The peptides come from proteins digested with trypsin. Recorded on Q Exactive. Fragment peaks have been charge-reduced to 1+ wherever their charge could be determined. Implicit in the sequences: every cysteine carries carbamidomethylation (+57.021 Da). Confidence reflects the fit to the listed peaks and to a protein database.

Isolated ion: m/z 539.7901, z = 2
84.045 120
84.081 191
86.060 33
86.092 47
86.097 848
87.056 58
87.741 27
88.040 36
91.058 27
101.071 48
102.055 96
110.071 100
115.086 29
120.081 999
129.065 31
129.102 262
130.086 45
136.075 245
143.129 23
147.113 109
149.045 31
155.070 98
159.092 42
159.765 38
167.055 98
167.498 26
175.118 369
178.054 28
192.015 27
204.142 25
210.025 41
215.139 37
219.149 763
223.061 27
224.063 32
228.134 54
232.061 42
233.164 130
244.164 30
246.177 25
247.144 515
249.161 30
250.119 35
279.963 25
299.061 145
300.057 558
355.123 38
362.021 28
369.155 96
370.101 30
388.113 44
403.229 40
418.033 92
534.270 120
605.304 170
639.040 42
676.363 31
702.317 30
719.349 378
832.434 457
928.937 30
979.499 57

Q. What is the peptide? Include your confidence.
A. VFLNAMLDR (prob. 0.99)

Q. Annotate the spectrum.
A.
immonium L/I: 86.097
immonium N: 87.056
immonium D: 88.040
immonium F: 120.081
y1: 175.118
a2: 219.149
int LN: 228.134
b2: 247.144
y3: 403.229
y4: 534.270
y5: 605.304
y6-NH3: 702.317
y6: 719.349
y7: 832.434
y8: 979.499

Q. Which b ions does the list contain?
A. b2.

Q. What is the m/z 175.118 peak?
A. Identity of m/z 175.118: y1 - the last residue (R), charge 1+.

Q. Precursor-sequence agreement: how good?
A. From the calculated m/z, 539.7893, an error of +1.4 ppm follows.

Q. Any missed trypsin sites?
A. None were missed.